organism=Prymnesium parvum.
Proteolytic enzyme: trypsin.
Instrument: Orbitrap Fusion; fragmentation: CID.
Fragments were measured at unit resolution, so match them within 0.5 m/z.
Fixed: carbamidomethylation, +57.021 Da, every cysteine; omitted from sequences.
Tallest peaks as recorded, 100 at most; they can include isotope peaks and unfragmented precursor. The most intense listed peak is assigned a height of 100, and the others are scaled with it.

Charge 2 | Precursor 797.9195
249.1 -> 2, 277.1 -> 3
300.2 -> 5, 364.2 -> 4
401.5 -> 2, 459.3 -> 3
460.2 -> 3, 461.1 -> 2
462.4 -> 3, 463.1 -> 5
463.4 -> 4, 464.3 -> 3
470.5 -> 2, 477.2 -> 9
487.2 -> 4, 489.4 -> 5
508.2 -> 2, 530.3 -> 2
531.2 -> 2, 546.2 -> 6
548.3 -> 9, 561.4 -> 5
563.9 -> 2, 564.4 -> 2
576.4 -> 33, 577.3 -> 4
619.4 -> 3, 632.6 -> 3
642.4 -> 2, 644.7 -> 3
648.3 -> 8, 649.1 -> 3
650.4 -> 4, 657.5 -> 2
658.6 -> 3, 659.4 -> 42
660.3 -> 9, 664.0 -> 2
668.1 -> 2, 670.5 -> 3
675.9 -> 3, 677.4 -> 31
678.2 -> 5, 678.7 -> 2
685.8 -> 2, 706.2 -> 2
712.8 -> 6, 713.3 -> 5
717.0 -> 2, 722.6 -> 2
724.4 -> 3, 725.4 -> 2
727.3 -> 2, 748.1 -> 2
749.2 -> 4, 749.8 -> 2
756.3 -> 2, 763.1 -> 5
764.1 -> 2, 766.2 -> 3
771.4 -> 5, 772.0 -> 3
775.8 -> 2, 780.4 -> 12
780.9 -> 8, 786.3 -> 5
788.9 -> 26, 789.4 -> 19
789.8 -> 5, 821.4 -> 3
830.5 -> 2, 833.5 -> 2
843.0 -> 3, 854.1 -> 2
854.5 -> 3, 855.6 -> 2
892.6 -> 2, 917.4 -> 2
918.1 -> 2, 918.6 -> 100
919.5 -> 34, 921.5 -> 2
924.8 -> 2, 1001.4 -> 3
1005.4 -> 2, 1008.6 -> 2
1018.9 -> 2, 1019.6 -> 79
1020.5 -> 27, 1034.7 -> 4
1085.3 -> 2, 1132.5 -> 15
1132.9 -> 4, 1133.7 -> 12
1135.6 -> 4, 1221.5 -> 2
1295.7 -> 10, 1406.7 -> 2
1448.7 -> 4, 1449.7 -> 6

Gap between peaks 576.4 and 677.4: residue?
The gap amounts to 101.0; the matching residue is threonine (T) at residue mass 101.0.

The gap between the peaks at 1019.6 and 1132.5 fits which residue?
Subtraction gives 112.9, which matches the residue mass of leucine or isoleucine (L/I) (113.1).

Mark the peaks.
- b3, 300.2
- a5, 548.3
- y5, 561.4
- b5, 576.4
- b5 isotope, 577.3
- y11^2, 648.3
- b6-18, 659.4
- b6-18 isotope, 660.3
- b6, 677.4
- b6 isotope, 678.2
- prec-18^2, 788.9
- y8, 918.6
- y8 isotope, 919.5
- b8, 921.5
- y9, 1019.6
- y9 isotope, 1020.5
- y10, 1132.5
- b10, 1135.6
- y11, 1295.7
- b13, 1448.7

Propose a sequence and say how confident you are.
#1 VAEYLTPM(+15.99)LTEALK, probability 99%

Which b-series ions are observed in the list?
b3, b5, b6, b8, b10 and b13.